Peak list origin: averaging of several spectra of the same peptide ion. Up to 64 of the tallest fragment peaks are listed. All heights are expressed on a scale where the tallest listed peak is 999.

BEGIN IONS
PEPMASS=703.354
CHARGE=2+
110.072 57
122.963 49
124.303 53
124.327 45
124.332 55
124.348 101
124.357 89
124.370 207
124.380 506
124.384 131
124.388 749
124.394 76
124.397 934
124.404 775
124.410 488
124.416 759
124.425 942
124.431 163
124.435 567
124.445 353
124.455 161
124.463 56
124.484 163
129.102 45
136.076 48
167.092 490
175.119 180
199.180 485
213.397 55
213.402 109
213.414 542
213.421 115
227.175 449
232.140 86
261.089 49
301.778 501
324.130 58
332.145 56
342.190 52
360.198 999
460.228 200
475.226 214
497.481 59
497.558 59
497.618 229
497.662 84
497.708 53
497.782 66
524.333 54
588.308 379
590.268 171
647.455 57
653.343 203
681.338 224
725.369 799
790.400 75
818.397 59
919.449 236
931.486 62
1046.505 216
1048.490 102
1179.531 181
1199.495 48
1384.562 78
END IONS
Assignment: LLMEH[+57.0215]HLDQGR - 99%
Calculated monoisotopic mass: 1404.6932 Da
Annotated peaks:
y1: 175.12
y2: 232.14
y3: 360.20
y4: 475.23
y5: 588.31
y6: 725.37
y7: 919.45
y7^2: 460.23
y8: 1048.49
y9: 1179.53
y9^2: 590.27
b2: 227.18
b5: 681.34
b6: 818.40
b7: 931.49
b8: 1046.51
y3-18: 342.19
a2: 199.18
a5: 653.34
a6: 790.40
imm(H): 110.07

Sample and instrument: Species: Escherichia coli. Fragmentation was carried out by HCD.